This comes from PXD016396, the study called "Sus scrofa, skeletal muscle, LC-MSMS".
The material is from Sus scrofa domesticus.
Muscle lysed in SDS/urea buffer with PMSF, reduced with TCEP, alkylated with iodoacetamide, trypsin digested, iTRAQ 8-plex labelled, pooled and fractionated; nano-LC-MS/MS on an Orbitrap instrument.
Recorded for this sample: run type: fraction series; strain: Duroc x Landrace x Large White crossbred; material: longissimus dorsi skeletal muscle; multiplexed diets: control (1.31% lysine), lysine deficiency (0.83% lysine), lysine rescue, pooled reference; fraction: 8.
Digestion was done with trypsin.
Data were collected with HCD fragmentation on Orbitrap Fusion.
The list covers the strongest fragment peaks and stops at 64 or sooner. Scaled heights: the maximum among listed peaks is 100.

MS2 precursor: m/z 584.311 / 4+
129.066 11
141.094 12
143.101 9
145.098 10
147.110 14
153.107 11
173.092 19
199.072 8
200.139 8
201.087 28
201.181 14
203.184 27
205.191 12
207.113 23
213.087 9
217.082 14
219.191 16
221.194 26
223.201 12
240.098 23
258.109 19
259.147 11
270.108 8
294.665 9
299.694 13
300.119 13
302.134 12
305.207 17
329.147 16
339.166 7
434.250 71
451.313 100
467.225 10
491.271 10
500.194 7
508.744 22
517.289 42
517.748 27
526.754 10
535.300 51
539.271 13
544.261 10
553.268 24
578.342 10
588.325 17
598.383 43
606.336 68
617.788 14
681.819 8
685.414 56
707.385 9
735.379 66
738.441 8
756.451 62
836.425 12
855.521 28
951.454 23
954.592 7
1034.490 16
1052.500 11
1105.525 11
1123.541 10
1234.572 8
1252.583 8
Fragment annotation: y1 +K(itraq8) (451.313) | y2 +F (598.383) | y2(2+) (299.694) | y3 +S (685.414) | y4 +A (756.451) | y5 +V (855.521) | y6 +V (954.592) | b1 +(itraq8)-E (434.250) | b2 +T (535.300) | b3 +A (606.336) | b4 +E (735.379) | b5 +T (836.425) | b6 +D (951.454) | b7 +T (1052.500) | b8 +A (1123.541) | b9 +E (1252.583) | y4-18 (738.441) | b2-18 (517.289) | b3-18 (588.325) | b7-18 (1034.490) | b8-18 (1105.525) | b9-18 (1234.572) | a3 (578.342) | a4 (707.385) | internal-TA-28 (145.098) | internal-TA (173.092) | internal-TD-18 (199.072) | internal-AE (201.087) | internal-TD (217.082) | internal-EQ-18 (240.098) | internal-EQ (258.109) | internal-TAE (302.134) | internal-AEQ (329.147)
Ranking:
- (itraq8)-ETAETDTAEQVVASFK(itraq8) (secure, 99%)
Precursor neutral mass: 2333.215 Da